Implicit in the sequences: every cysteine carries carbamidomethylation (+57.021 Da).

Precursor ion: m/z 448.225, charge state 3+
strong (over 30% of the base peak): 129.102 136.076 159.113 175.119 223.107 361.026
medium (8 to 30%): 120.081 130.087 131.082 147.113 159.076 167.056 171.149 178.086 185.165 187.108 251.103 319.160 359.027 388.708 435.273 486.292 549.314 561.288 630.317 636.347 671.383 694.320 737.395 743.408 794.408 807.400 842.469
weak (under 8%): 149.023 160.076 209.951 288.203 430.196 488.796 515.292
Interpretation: SYSVVLDEM[+15.9949]KR [0.90]
Modified residues: oxidation on M9
Share of listed intensity explained: 43%
Bonds covered: 4 of 10
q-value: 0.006
Protein match: H(+)-transporting two-sector ATPase (PTTT1_LOCUS9686, A0A8J9X105)
Location: 490-500
Taxon: Phaeodactylum tricornutum
Labelled peaks: 175.119 (y1), 694.320 (y5), 807.400 (y6), 251.103 (b2), 515.292 (y4-CH4SO), 561.288 (y4-H2O), 630.317 (y5-CH4SO), 743.408 (y6-CH4SO), 842.469 (y7-CH4SO), 223.107 (a2), 136.076 (imm. Y)
Looks chimeric with: TGTSNFLR (2+, m/z 448.24): 159.076 (b2), 288.203 (y2), 435.273 (y3), 549.314 (y4), 636.347 (y5), 737.395 (y6)

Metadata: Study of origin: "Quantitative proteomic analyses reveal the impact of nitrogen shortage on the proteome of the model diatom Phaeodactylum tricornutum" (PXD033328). The analysed material came from Phaeodactylum tricornutum. Proteins were digested with trypsin. Data were collected with HCD fragmentation on Q Exactive HF.